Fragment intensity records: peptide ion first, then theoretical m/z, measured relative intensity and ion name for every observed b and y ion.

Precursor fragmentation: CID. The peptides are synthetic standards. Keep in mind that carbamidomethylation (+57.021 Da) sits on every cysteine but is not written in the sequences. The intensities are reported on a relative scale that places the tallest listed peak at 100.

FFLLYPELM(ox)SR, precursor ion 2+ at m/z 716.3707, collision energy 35
- mz: 262.1510 | intensity: 1 | id: y2
- mz: 295.1441 | intensity: 10 | id: b2
- mz: 326.1602 | intensity: 1 | id: y5²⁺
- mz: 408.2282 | intensity: 22 | id: b3
- mz: 409.1864 | intensity: 3 | id: y3
- mz: 456.2182 | intensity: 2 | id: y7²⁺
- mz: 512.7603 | intensity: 1 | id: y8²⁺
- mz: 521.3123 | intensity: 17 | id: b4
- mz: 522.2704 | intensity: 4 | id: y4
- mz: 569.3022 | intensity: 8 | id: y9²⁺
- mz: 642.8365 | intensity: 1 | id: y10²⁺
- mz: 651.3130 | intensity: 2 | id: y5
- mz: 684.3755 | intensity: 56 | id: b5
- mz: 748.3658 | intensity: 100 | id: y6
- mz: 781.4283 | intensity: 1 | id: b6
- mz: 910.4709 | intensity: 1 | id: b7
- mz: 911.4291 | intensity: 58 | id: y7
- mz: 1023.5550 | intensity: 2 | id: b8
- mz: 1024.5132 | intensity: 18 | id: y8
- mz: 1137.5973 | intensity: 8 | id: y9
- mz: 1170.5903 | intensity: 1 | id: b9
- mz: 1257.6224 | intensity: 1 | id: b10
- mz: 1284.6656 | intensity: 1 | id: y10

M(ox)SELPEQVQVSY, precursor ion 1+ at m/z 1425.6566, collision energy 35
- mz: 477.2014 | intensity: 2 | id: b4
- mz: 496.2402 | intensity: 1 | id: y4
- mz: 574.2542 | intensity: 1 | id: b5
- mz: 595.3086 | intensity: 1 | id: y5
- mz: 703.2967 | intensity: 2 | id: b6
- mz: 723.3672 | intensity: 3 | id: y6
- mz: 831.3553 | intensity: 8 | id: b7
- mz: 852.4098 | intensity: 1 | id: y7
- mz: 930.4237 | intensity: 36 | id: b8
- mz: 949.4625 | intensity: 65 | id: y8
- mz: 1058.4823 | intensity: 24 | id: b9
- mz: 1062.5466 | intensity: 16 | id: y9
- mz: 1157.5507 | intensity: 100 | id: b10
- mz: 1191.5892 | intensity: 3 | id: y10
- mz: 1244.5828 | intensity: 33 | id: b11
- mz: 1278.6212 | intensity: 1 | id: y11

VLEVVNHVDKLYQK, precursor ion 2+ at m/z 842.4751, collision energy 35
- mz: 275.1714 | intensity: 8 | id: y2
- mz: 342.2024 | intensity: 20 | id: b3
- mz: 396.2242 | intensity: 2 | id: b7²⁺
- mz: 438.2347 | intensity: 23 | id: y3
- mz: 441.2708 | intensity: 13 | id: b4
- mz: 447.2582 | intensity: 1 | id: y7²⁺
- mz: 503.2718 | intensity: 1 | id: b9²⁺
- mz: 540.3392 | intensity: 7 | id: b5
- mz: 551.3188 | intensity: 37 | id: y4
- mz: 567.3193 | intensity: 3 | id: b10²⁺
- mz: 572.8091 | intensity: 9 | id: y9²⁺
- mz: 622.3433 | intensity: 18 | id: y10²⁺
- mz: 623.8613 | intensity: 9 | id: b11²⁺
- mz: 654.3821 | intensity: 4 | id: b6
- mz: 671.8775 | intensity: 39 | id: y11²⁺
- mz: 679.4138 | intensity: 79 | id: y5
- mz: 705.3930 | intensity: 19 | id: b12²⁺
- mz: 736.3988 | intensity: 33 | id: y12²⁺
- mz: 769.4223 | intensity: 47 | id: b13²⁺
- mz: 791.4410 | intensity: 26 | id: b7
- mz: 792.9409 | intensity: 19 | id: y13²⁺
- mz: 794.4407 | intensity: 32 | id: y6
- mz: 890.5094 | intensity: 27 | id: b8
- mz: 893.5091 | intensity: 23 | id: y7
- mz: 1005.5364 | intensity: 100 | id: b9
- mz: 1030.5680 | intensity: 37 | id: y8
- mz: 1133.6313 | intensity: 19 | id: b10
- mz: 1144.6110 | intensity: 51 | id: y9
- mz: 1243.6793 | intensity: 31 | id: y10
- mz: 1246.7155 | intensity: 24 | id: b11
- mz: 1342.7478 | intensity: 8 | id: y11
- mz: 1409.7787 | intensity: 53 | id: b12
- mz: 1471.7904 | intensity: 5 | id: y12
- mz: 1537.8373 | intensity: 7 | id: b13

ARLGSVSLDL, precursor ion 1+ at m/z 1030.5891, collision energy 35
- mz: 341.2296 | intensity: 1 | id: b3
- mz: 398.2510 | intensity: 1 | id: b4
- mz: 485.2831 | intensity: 1 | id: b5
- mz: 546.3134 | intensity: 1 | id: y5
- mz: 584.3515 | intensity: 1 | id: b6
- mz: 633.3454 | intensity: 1 | id: y6
- mz: 671.3835 | intensity: 2 | id: b7
- mz: 690.3668 | intensity: 1 | id: y7
- mz: 784.4676 | intensity: 3 | id: b8
- mz: 803.4509 | intensity: 1 | id: y8
- mz: 899.4945 | intensity: 100 | id: b9
- mz: 959.5520 | intensity: 1 | id: y9

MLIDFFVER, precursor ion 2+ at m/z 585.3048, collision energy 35
- mz: 175.1190 | intensity: 2 | id: y1
- mz: 245.1318 | intensity: 28 | id: b2
- mz: 304.1616 | intensity: 6 | id: y2
- mz: 349.1870 | intensity: 1 | id: y5²⁺
- mz: 358.2159 | intensity: 12 | id: b3
- mz: 403.2299 | intensity: 9 | id: y3
- mz: 406.7005 | intensity: 2 | id: y6²⁺
- mz: 463.2425 | intensity: 6 | id: y7²⁺
- mz: 473.2428 | intensity: 17 | id: b4
- mz: 519.7845 | intensity: 13 | id: y8²⁺
- mz: 550.2984 | intensity: 20 | id: y4
- mz: 620.3112 | intensity: 8 | id: b5
- mz: 697.3668 | intensity: 20 | id: y5
- mz: 767.3796 | intensity: 6 | id: b6
- mz: 812.3937 | intensity: 51 | id: y6
- mz: 866.4481 | intensity: 5 | id: b7
- mz: 925.4778 | intensity: 100 | id: y7
- mz: 995.4907 | intensity: 4 | id: b8
- mz: 1038.5619 | intensity: 7 | id: y8

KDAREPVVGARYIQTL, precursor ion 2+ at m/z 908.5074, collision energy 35
- mz: 315.1663 | intensity: 1 | id: b3
- mz: 361.2082 | intensity: 1 | id: y3
- mz: 461.2613 | intensity: 1 | id: y8²⁺
- mz: 471.2674 | intensity: 1 | id: b4
- mz: 474.2922 | intensity: 1 | id: y4
- mz: 476.7642 | intensity: 1 | id: b9²⁺
- mz: 512.2827 | intensity: 1 | id: b10²⁺
- mz: 560.3297 | intensity: 1 | id: y10²⁺
- mz: 590.3333 | intensity: 1 | id: b11²⁺
- mz: 600.3100 | intensity: 1 | id: b5
- mz: 608.8561 | intensity: 1 | id: y11²⁺
- mz: 637.3555 | intensity: 1 | id: y5
- mz: 671.8649 | intensity: 1 | id: b12²⁺
- mz: 673.3774 | intensity: 1 | id: y12²⁺
- mz: 697.3628 | intensity: 1 | id: b6
- mz: 728.4070 | intensity: 1 | id: b13²⁺
- mz: 751.4279 | intensity: 1 | id: y13²⁺
- mz: 786.9465 | intensity: 100 | id: y14²⁺
- mz: 792.4363 | intensity: 1 | id: b14²⁺
- mz: 793.4567 | intensity: 1 | id: y6
- mz: 796.4312 | intensity: 1 | id: b7
- mz: 842.9601 | intensity: 1 | id: b15²⁺
- mz: 844.4600 | intensity: 4 | id: y15²⁺
- mz: 864.4938 | intensity: 1 | id: y7
- mz: 895.4996 | intensity: 1 | id: b8
- mz: 921.5153 | intensity: 1 | id: y8
- mz: 952.5211 | intensity: 1 | id: b9
- mz: 1020.5837 | intensity: 1 | id: y9
- mz: 1023.5582 | intensity: 1 | id: b10
- mz: 1119.6521 | intensity: 1 | id: y10
- mz: 1179.6593 | intensity: 1 | id: b11
- mz: 1216.7048 | intensity: 5 | id: y11
- mz: 1345.7474 | intensity: 2 | id: y12
- mz: 1455.8066 | intensity: 1 | id: b13
- mz: 1501.8485 | intensity: 1 | id: y13
- mz: 1583.8652 | intensity: 1 | id: b14
- mz: 1684.9130 | intensity: 1 | id: b15
- mz: 1687.9126 | intensity: 1 | id: y15

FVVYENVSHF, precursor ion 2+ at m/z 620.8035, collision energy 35
- mz: 247.1441 | intensity: 44 | id: b2
- mz: 302.1479 | intensity: 1 | id: y5²⁺
- mz: 303.1452 | intensity: 7 | id: y2
- mz: 346.2125 | intensity: 17 | id: b3
- mz: 390.1772 | intensity: 13 | id: y3
- mz: 448.2009 | intensity: 1 | id: y7²⁺
- mz: 489.2456 | intensity: 8 | id: y4
- mz: 497.7351 | intensity: 20 | id: y8²⁺
- mz: 509.2758 | intensity: 7 | id: b4
- mz: 538.2640 | intensity: 22 | id: b9²⁺
- mz: 547.2693 | intensity: 2 | id: y9²⁺
- mz: 603.2885 | intensity: 19 | id: y5
- mz: 638.3184 | intensity: 5 | id: b5
- mz: 732.3311 | intensity: 25 | id: y6
- mz: 752.3614 | intensity: 3 | id: b6
- mz: 851.4298 | intensity: 6 | id: b7
- mz: 895.3945 | intensity: 64 | id: y7
- mz: 938.4618 | intensity: 3 | id: b8
- mz: 994.4629 | intensity: 100 | id: y8
- mz: 1075.5208 | intensity: 3 | id: b9
- mz: 1093.5312 | intensity: 2 | id: y9

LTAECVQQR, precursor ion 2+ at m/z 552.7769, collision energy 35
- mz: 175.1190 | intensity: 9 | id: y1
- mz: 215.1390 | intensity: 22 | id: b2
- mz: 265.6559 | intensity: 1 | id: y4²⁺
- mz: 286.1761 | intensity: 6 | id: b3
- mz: 303.1775 | intensity: 35 | id: y2
- mz: 345.6712 | intensity: 11 | id: y5²⁺
- mz: 410.1925 | intensity: 5 | id: y6²⁺
- mz: 415.2187 | intensity: 25 | id: b4
- mz: 431.2361 | intensity: 70 | id: y3
- mz: 445.7111 | intensity: 65 | id: y7²⁺
- mz: 496.2349 | intensity: 37 | id: y8²⁺
- mz: 530.3045 | intensity: 34 | id: y4
- mz: 575.2494 | intensity: 8 | id: b5
- mz: 674.3178 | intensity: 24 | id: b6
- mz: 690.3351 | intensity: 82 | id: y5
- mz: 802.3763 | intensity: 15 | id: b7
- mz: 819.3777 | intensity: 46 | id: y6
- mz: 890.4149 | intensity: 100 | id: y7
- mz: 930.4349 | intensity: 16 | id: b8
- mz: 991.4626 | intensity: 7 | id: y8

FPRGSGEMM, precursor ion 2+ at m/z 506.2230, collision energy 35
- mz: 150.0583 | intensity: 16 | id: y1
- mz: 245.1284 | intensity: 2 | id: b2
- mz: 273.1452 | intensity: 1 | id: b5²⁺
- mz: 281.0988 | intensity: 30 | id: y2
- mz: 301.6559 | intensity: 1 | id: b6²⁺
- mz: 366.1772 | intensity: 6 | id: b7²⁺
- mz: 384.1624 | intensity: 4 | id: y7²⁺
- mz: 401.2296 | intensity: 5 | id: b3
- mz: 410.1414 | intensity: 4 | id: y3
- mz: 431.6974 | intensity: 69 | id: b8²⁺
- mz: 432.6888 | intensity: 11 | id: y8²⁺
- mz: 458.2510 | intensity: 3 | id: b4
- mz: 467.1629 | intensity: 2 | id: y4
- mz: 545.2831 | intensity: 4 | id: b5
- mz: 554.1949 | intensity: 1 | id: y5
- mz: 602.3045 | intensity: 6 | id: b6
- mz: 611.2164 | intensity: 4 | id: y6
- mz: 731.3471 | intensity: 76 | id: b7
- mz: 767.3174 | intensity: 7 | id: y7
- mz: 862.3876 | intensity: 100 | id: b8
- mz: 864.3702 | intensity: 6 | id: y8

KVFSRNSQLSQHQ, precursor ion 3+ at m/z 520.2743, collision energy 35
- mz: 147.0764 | intensity: 2 | id: y1
- mz: 228.1707 | intensity: 2 | id: b2
- mz: 250.1166 | intensity: 1 | id: y4²⁺
- mz: 284.1353 | intensity: 6 | id: y2
- mz: 370.6879 | intensity: 4 | id: y6²⁺
- mz: 410.2272 | intensity: 2 | id: b7²⁺
- mz: 462.2711 | intensity: 12 | id: b4
- mz: 471.2254 | intensity: 8 | id: y8²⁺
- mz: 474.2565 | intensity: 6 | id: b8²⁺
- mz: 499.2259 | intensity: 90 | id: y4
- mz: 530.7985 | intensity: 3 | id: b9²⁺
- mz: 549.2759 | intensity: 4 | id: y9²⁺
- mz: 574.3146 | intensity: 5 | id: b10²⁺
- mz: 592.7920 | intensity: 14 | id: y10²⁺
- mz: 612.3100 | intensity: 9 | id: y5
- mz: 618.3722 | intensity: 4 | id: b5
- mz: 638.3439 | intensity: 16 | id: b11²⁺
- mz: 666.3262 | intensity: 95 | id: y11²⁺
- mz: 715.8604 | intensity: 100 | id: y12²⁺
- mz: 732.4152 | intensity: 3 | id: b6
- mz: 740.3686 | intensity: 2 | id: y6
- mz: 819.4471 | intensity: 1 | id: b7
- mz: 827.4006 | intensity: 1 | id: y7
- mz: 941.4435 | intensity: 1 | id: y8
- mz: 947.5057 | intensity: 1 | id: b8
- mz: 1060.5898 | intensity: 1 | id: b9
- mz: 1147.6218 | intensity: 2 | id: b10
- mz: 1184.5767 | intensity: 1 | id: y10
- mz: 1275.6804 | intensity: 1 | id: b11

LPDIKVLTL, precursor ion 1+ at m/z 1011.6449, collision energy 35
- mz: 326.1711 | intensity: 6 | id: b3
- mz: 346.2336 | intensity: 1 | id: y3
- mz: 439.2551 | intensity: 12 | id: b4
- mz: 445.3021 | intensity: 1 | id: y4
- mz: 567.3501 | intensity: 19 | id: b5
- mz: 573.3970 | intensity: 7 | id: y5
- mz: 666.4185 | intensity: 48 | id: b6
- mz: 686.4811 | intensity: 16 | id: y6
- mz: 779.5026 | intensity: 100 | id: b7
- mz: 801.5081 | intensity: 10 | id: y7
- mz: 880.5502 | intensity: 95 | id: b8
- mz: 898.5608 | intensity: 10 | id: y8

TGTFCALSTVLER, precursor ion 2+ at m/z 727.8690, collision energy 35
- mz: 260.1241 | intensity: 4 | id: b3
- mz: 304.1616 | intensity: 11 | id: y2
- mz: 352.7005 | intensity: 1 | id: y6²⁺
- mz: 407.1925 | intensity: 4 | id: b4
- mz: 409.2425 | intensity: 1 | id: y7²⁺
- mz: 417.2456 | intensity: 31 | id: y3
- mz: 516.3140 | intensity: 20 | id: y4
- mz: 524.7764 | intensity: 5 | id: y9²⁺
- mz: 567.2231 | intensity: 5 | id: b5
- mz: 598.3106 | intensity: 15 | id: y10²⁺
- mz: 617.3617 | intensity: 33 | id: y5
- mz: 638.2603 | intensity: 7 | id: b6
- mz: 648.8345 | intensity: 10 | id: y11²⁺
- mz: 677.3452 | intensity: 3 | id: y12²⁺
- mz: 704.3937 | intensity: 100 | id: y6
- mz: 751.3444 | intensity: 15 | id: b7
- mz: 817.4778 | intensity: 62 | id: y7
- mz: 838.3763 | intensity: 6 | id: b8
- mz: 888.5149 | intensity: 63 | id: y8
- mz: 939.4241 | intensity: 3 | id: b9
- mz: 1038.4924 | intensity: 5 | id: b10
- mz: 1048.5455 | intensity: 64 | id: y9
- mz: 1151.5765 | intensity: 8 | id: b11
- mz: 1195.6140 | intensity: 17 | id: y10
- mz: 1280.6191 | intensity: 6 | id: b12
- mz: 1296.6616 | intensity: 1 | id: y11

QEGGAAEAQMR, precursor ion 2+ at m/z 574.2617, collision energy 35
- mz: 175.1190 | intensity: 4 | id: y1
- mz: 258.1085 | intensity: 10 | id: b2
- mz: 306.1594 | intensity: 23 | id: y2
- mz: 315.1299 | intensity: 2 | id: b3
- mz: 317.6525 | intensity: 1 | id: y5²⁺
- mz: 353.1711 | intensity: 1 | id: y6²⁺
- mz: 372.1514 | intensity: 2 | id: b4
- mz: 388.6896 | intensity: 1 | id: y7²⁺
- mz: 417.2003 | intensity: 4 | id: y8²⁺
- mz: 434.2180 | intensity: 30 | id: y3
- mz: 443.1885 | intensity: 8 | id: b5
- mz: 445.7111 | intensity: 14 | id: y9²⁺
- mz: 505.2551 | intensity: 93 | id: y4
- mz: 510.2324 | intensity: 2 | id: y10²⁺
- mz: 514.2256 | intensity: 4 | id: b6
- mz: 634.2977 | intensity: 97 | id: y5
- mz: 643.2682 | intensity: 5 | id: b7
- mz: 705.3348 | intensity: 100 | id: y6
- mz: 714.3053 | intensity: 2 | id: b8
- mz: 776.3719 | intensity: 17 | id: y7
- mz: 833.3934 | intensity: 7 | id: y8
- mz: 842.3639 | intensity: 2 | id: b9
- mz: 890.4149 | intensity: 42 | id: y9
- mz: 973.4044 | intensity: 2 | id: b10
- mz: 1019.4575 | intensity: 1 | id: y10